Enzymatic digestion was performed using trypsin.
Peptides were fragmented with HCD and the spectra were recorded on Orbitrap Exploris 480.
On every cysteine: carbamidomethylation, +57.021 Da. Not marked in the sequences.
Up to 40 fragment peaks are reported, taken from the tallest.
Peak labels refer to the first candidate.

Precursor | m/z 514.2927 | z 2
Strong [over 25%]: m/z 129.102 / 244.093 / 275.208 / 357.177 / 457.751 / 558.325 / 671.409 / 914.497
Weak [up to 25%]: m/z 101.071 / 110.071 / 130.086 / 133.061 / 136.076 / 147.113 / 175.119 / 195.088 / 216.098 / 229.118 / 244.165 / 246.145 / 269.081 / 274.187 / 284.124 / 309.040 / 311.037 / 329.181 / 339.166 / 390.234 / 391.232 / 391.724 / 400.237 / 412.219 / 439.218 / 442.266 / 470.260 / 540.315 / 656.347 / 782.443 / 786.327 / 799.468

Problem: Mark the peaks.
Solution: 147.113 [y1]; 275.208 [y2]; 390.234 [y3]; 558.325 [y5]; 671.409 [y6]; 799.468 [y7]; 400.237 [y7^2+]; 914.497 [y8]; 457.751 [y8^2+]; 229.118 [b2]; 357.177 [b3]; 470.260 [b4]; 129.102 [y1-H2O]; 130.086 [y1-NH3]; 540.315 [y5-H2O]; 782.443 [y7-NH3]; 391.232 [y7-H2O^2+]; 391.724 [y7-NH3^2+]; 339.166 [b3-H2O]; 329.181 [a3]; 442.266 [a4]; 216.098 [int. DQ-CO]; 244.093 [int. DQ]; 284.124 [int. PAD]; 412.219 [int. PADK]; 101.071 [imm Q]

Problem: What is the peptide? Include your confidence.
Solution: LDQLPADKK
How sure: 99%

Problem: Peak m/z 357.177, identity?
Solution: m/z 357.177 is b3: the first 3 residues (LDQ), charge 1+.

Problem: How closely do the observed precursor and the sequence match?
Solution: The theoretical value, m/z 514.2928, yields a relative error of -0.1 ppm.